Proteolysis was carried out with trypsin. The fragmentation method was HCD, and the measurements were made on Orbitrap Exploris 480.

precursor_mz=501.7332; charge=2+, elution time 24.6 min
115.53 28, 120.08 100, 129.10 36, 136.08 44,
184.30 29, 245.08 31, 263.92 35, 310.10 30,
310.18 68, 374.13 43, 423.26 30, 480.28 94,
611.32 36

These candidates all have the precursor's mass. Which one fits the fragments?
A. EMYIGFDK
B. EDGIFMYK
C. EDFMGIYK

Choose C, EDFMGIYK. b and y ions matched in the spectrum: 0 for A, 2 for B and 5 for C.

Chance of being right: 0.99
Matched peaks: 120.08 [F immonium]; 129.10 [y1-H2O]; 136.08 [Y immonium]; 245.08 [b2]; 310.18 [y2]; 374.13 [b3-H2O]; 423.26 [y3]; 480.28 [y4]; 611.32 [y5]